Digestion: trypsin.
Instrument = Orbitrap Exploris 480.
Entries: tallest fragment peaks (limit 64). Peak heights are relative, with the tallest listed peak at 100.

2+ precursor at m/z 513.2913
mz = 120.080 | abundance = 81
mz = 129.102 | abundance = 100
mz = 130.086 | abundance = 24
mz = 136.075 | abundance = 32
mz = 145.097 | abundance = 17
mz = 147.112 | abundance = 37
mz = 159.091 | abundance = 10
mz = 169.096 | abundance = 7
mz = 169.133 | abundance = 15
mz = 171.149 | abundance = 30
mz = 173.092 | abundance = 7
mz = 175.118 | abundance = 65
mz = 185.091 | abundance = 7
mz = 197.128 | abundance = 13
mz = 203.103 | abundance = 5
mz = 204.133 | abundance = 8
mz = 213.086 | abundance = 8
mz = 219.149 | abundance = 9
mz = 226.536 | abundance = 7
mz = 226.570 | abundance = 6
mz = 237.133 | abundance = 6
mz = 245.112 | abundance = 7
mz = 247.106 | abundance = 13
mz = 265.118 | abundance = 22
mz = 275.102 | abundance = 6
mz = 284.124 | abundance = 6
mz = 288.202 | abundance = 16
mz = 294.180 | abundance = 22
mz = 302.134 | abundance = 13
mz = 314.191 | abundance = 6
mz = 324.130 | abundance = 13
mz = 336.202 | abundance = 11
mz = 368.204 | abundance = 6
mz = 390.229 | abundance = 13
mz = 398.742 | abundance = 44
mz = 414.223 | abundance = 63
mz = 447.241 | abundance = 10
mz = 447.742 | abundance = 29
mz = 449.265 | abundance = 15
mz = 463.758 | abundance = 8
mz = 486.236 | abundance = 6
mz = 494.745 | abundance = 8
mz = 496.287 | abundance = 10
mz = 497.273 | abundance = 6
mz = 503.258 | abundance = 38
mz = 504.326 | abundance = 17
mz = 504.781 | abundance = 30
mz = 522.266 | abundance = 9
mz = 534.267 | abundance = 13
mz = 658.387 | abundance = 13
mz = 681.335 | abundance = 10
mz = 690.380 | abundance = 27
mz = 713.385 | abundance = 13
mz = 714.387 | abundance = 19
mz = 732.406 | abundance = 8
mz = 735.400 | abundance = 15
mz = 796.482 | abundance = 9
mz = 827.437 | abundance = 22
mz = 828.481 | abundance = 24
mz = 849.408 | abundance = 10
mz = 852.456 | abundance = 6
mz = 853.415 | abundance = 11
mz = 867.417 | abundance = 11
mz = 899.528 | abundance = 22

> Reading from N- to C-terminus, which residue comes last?
K (lysine).

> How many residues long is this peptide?
The peptide is 9 residues long.

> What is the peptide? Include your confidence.
VVHGEPLFK (99%)

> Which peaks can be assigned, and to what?
y1 at 147.112, y2 at 294.180, y6 at 690.380, y7 at 827.437, y7²⁺ at 414.223, y8²⁺ at 463.758, b3 at 336.202, b5 at 522.266, b7 at 732.406, y1-H2O at 129.102, y1-NH3 at 130.086, b7-H2O at 714.387, a2 at 171.149, precursor-NH3²⁺ at 504.781, internal GEP at 284.124, internal HGE at 324.130, immonium F at 120.080

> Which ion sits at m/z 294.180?
m/z 294.180, ion y2, the last 2 residues (FK), charge 1+.

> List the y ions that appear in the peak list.
y1, y2, y6, y7 and y8.

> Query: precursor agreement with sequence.
Taking 513.2926 as the calculated m/z, the error equals -2.5 ppm.